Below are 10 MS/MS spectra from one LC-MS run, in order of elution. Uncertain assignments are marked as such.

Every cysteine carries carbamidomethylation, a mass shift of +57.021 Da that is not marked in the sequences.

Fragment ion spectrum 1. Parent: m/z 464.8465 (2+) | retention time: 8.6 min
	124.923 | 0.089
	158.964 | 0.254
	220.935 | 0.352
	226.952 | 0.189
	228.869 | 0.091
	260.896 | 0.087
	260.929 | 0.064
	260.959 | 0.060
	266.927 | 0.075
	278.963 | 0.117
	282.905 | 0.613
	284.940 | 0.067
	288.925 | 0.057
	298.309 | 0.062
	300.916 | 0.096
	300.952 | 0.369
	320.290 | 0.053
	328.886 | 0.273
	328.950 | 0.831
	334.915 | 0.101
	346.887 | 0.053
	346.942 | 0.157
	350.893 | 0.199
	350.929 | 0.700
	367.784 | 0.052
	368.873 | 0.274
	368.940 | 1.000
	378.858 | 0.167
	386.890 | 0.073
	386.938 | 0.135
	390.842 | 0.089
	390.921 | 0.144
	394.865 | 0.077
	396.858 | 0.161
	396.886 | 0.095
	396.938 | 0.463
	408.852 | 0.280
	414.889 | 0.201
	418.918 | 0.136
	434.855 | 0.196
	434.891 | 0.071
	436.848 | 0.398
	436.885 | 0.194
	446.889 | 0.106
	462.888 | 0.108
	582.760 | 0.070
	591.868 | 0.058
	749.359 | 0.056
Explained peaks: nothing assigned
Putative peptide: unknown

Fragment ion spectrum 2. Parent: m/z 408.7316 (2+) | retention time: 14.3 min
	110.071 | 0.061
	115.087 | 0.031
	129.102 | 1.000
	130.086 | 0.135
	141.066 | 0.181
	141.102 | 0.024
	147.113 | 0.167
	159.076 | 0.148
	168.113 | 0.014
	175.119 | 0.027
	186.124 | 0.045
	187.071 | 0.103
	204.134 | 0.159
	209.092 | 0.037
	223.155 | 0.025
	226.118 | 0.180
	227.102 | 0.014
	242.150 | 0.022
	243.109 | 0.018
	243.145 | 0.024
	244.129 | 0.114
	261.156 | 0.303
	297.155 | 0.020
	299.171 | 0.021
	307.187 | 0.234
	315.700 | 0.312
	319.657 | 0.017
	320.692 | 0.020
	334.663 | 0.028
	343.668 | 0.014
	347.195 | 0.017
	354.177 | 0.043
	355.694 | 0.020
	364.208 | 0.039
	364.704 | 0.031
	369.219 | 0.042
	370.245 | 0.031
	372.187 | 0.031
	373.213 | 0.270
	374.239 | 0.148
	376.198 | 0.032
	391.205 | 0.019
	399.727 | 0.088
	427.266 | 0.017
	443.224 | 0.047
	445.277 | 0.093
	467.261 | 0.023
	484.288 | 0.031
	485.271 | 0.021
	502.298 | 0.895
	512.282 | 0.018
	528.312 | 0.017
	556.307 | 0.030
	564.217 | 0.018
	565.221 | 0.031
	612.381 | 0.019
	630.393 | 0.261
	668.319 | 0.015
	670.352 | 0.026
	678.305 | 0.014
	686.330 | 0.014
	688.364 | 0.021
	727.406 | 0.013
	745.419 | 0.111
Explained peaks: y1 147.113 | y2 204.134 | y3 261.156 | y4 374.239 | y5 445.277 | y6 502.298 | y7 630.393 | y7^2 315.700 | y8 745.419 | y8^2 373.213 | b2 187.071 | b4 372.187 | b5 443.224 | b6 556.307 | b8 670.352 | y1-H2O 129.102 | y1-NH3 130.086 | y2-H2O 186.124 | y3-H2O 243.145 | y3-NH3 244.129 | y6-NH3 485.271 | y7-NH3^2 307.187 | y8-H2O 727.406 | y8-H2O^2 364.208 | y8-NH3^2 364.704 | b3-H2O 297.155 | b4-H2O 354.177 | a2 159.076 | a6 528.312 | p-H2O^2 399.727 | internal GAL 242.150 | internal GALG 299.171 | internal KGAL 370.245
Putative peptide: ADKGALGGK (90%)
Elemental formula: C34H61N11O12
Bond coverage: 8 of 8
Order taken from the database: none

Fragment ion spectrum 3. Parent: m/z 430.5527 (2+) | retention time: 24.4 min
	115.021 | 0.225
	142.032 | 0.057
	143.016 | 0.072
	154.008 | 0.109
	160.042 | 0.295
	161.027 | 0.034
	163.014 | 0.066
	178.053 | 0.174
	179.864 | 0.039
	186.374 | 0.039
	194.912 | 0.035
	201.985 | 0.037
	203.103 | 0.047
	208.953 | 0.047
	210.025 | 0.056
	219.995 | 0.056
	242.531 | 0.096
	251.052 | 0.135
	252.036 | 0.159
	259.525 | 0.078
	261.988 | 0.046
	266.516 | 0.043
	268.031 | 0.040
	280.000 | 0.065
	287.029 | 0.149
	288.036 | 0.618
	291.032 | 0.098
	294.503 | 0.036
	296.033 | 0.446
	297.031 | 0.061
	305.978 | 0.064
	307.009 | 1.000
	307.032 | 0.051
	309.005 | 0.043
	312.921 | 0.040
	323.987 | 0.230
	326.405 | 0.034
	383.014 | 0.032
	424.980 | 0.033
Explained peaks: nothing assigned
Putative peptide: no confident match

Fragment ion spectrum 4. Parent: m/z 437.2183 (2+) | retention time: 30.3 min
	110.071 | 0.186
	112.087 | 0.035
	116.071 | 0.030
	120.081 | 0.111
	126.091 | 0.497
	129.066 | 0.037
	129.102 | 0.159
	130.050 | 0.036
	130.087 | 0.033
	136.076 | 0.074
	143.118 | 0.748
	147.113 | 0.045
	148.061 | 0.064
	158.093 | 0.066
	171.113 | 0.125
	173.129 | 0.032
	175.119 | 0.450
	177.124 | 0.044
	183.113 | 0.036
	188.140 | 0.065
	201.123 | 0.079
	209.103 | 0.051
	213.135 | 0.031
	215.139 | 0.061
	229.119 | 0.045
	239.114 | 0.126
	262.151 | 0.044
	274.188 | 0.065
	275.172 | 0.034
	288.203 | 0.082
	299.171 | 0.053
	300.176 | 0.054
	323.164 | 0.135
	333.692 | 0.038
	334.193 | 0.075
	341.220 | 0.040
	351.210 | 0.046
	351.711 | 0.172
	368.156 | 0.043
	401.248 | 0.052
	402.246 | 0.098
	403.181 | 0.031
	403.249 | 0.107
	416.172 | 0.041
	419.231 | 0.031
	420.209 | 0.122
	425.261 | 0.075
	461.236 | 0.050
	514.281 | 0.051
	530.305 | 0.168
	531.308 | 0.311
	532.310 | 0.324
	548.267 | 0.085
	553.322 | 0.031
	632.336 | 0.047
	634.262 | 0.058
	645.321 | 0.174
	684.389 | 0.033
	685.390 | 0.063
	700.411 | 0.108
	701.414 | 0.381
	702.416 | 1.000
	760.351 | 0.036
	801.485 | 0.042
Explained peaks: y1 147.113 | y3 275.172 | y5 461.236 | y6 548.267 | y7 645.321 | y7^2 323.164 | y8 760.351 | b2 229.119 | y1-H2O 129.102 | y1-NH3 130.087 | a2 201.123
Putative peptide: IDPSGEGAK (90%)
Elemental formula: C36H60N10O15
Bond coverage: 6 of 8
Order taken from the database: G5-E6, G7-A8

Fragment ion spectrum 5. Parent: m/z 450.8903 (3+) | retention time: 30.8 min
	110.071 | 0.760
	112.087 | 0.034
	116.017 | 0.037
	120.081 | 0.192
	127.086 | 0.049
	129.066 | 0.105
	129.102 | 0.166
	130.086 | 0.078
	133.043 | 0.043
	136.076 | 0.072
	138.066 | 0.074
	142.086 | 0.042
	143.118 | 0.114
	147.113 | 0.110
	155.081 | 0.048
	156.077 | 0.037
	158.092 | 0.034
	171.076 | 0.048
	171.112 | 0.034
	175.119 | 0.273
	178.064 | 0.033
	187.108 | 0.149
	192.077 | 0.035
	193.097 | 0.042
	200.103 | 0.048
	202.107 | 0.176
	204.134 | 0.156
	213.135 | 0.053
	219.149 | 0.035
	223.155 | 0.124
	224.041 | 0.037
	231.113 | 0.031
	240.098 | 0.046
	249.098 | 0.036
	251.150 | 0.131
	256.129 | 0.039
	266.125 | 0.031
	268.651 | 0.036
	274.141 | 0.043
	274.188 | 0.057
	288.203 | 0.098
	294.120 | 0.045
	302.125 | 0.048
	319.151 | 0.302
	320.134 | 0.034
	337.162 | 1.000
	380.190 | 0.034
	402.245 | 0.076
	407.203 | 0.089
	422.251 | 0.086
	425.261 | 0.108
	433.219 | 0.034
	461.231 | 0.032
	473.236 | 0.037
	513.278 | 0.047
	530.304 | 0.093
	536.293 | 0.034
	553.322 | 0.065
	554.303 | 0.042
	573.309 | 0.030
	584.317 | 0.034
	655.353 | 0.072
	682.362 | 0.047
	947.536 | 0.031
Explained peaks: nothing assigned
Putative peptide: not identified

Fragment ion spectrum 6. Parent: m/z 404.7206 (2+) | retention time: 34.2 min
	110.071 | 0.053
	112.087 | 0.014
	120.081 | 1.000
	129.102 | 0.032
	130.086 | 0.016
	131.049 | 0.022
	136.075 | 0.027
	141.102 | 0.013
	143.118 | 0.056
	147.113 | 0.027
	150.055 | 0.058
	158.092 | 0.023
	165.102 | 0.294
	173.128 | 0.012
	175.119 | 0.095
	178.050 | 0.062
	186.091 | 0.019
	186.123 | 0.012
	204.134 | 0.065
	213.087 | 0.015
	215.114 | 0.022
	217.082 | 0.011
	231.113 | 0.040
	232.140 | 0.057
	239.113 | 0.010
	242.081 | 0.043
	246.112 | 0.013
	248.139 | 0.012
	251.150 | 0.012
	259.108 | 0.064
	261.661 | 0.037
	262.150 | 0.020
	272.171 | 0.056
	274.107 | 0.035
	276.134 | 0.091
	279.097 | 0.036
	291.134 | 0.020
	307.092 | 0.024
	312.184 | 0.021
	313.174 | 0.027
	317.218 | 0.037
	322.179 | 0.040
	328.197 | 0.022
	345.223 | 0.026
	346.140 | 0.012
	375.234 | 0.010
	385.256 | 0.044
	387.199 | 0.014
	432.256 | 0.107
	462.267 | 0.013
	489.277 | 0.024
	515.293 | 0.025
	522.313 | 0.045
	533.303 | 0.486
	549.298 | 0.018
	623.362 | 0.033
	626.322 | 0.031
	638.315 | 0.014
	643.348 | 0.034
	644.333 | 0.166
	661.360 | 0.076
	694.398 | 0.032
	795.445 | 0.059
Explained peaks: y1 175.119 | y2 232.140 | y3 345.223 | y4 432.256 | y5 533.303 | y6 661.360 | b2 276.134 | y1-NH3 158.092 | y2-NH3 215.114 | y3-NH3 328.197 | y5-H2O 515.293 | y6-H2O 643.348 | y6-NH3 644.333 | y6-H2O^2 322.179 | b2-NH3 259.108 | a2 248.139 | imm. R-NH3 112.087 | imm. F 120.081
Putative peptide: FQTSIGR (99%)
Elemental formula: C35H57N11O11
Bond coverage: 6 of 6
Order taken from the database: none

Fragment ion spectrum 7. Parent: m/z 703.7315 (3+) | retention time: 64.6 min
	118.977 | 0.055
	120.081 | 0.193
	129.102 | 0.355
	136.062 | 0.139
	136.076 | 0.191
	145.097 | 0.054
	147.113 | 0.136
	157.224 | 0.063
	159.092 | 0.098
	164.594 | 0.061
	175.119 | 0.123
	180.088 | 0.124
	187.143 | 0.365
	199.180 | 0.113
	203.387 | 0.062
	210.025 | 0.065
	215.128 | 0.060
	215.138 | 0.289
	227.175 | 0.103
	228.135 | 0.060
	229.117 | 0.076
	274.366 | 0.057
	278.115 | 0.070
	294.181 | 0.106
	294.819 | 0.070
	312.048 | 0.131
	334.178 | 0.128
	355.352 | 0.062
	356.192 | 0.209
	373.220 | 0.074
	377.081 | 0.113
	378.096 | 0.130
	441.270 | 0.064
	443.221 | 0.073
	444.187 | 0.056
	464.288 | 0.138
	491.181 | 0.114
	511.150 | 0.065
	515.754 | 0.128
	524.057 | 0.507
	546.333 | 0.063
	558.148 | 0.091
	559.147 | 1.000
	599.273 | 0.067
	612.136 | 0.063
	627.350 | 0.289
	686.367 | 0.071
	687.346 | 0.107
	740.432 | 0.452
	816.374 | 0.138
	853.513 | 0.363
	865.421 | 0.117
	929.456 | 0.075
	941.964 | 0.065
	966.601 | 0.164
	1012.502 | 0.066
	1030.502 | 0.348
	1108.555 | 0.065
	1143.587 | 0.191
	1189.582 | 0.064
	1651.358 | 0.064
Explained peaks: y1 147.113 | y2 294.181 | y4 464.288 | y5 627.350 | y6 740.432 | y7 853.513 | y8 966.601 | b2 215.138 | b10 1030.502 | b10^2 515.754 | b11 1143.587 | y1-H2O 129.102 | b10-H2O 1012.502 | a2 187.143 | internal LYG 334.178 | imm. F 120.081 | imm. Y 136.076
Putative peptide: TLTTKPSDADLLILYGLFK (99%)
Elemental formula: C99H161N21O29
Bond coverage: 9 of 18
Order taken from the database: T1-L2, T3-D10, G16-L17

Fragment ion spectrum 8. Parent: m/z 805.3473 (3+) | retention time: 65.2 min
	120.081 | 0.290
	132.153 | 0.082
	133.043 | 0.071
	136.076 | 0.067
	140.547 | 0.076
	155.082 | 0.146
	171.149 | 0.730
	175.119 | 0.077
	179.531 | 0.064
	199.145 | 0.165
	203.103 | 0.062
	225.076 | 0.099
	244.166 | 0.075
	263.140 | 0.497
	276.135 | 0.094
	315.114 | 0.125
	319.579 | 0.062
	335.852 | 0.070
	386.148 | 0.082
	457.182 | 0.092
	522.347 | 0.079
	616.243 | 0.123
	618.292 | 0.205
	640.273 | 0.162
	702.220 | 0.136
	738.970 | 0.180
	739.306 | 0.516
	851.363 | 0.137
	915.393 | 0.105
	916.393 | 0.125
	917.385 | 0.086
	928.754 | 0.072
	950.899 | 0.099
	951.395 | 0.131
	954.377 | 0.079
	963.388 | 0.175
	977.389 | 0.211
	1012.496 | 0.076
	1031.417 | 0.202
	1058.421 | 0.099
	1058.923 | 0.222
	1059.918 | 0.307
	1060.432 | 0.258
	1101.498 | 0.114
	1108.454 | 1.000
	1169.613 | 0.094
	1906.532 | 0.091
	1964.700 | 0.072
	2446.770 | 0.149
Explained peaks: nothing assigned
Putative peptide: none found

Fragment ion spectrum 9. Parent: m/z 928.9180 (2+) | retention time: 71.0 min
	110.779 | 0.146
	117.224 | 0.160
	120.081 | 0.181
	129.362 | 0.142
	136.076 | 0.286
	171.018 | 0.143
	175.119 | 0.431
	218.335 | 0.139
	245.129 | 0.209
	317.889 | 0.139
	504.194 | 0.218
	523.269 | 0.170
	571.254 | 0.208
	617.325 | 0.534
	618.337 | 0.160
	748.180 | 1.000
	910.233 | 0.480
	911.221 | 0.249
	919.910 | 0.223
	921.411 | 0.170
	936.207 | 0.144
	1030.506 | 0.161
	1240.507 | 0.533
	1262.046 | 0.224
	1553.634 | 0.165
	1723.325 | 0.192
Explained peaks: nothing assigned
Putative peptide: no confident match

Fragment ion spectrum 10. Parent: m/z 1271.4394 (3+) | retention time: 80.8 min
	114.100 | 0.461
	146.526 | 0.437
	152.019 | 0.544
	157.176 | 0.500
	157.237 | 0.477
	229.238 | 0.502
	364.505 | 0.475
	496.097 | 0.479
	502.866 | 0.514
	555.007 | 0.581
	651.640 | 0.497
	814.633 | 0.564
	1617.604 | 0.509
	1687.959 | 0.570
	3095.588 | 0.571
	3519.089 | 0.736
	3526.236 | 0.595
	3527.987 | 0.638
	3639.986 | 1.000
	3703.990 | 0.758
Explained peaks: nothing assigned
Putative peptide: unknown

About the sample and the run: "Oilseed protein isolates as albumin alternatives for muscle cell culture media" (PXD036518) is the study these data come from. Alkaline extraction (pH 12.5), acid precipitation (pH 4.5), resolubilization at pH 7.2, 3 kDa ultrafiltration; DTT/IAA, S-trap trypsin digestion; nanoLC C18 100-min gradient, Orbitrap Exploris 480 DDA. Experimental condition: organism: Brassica napus; material: rapeseed protein isolate; extract: alkaline extraction, acid precipitation, soluble at pH 7.2, ultrafiltration 3 kDa. Proteins were subjected to digestion with trypsin. Precursors were fragmented using HCD; instrument: Orbitrap Exploris 480.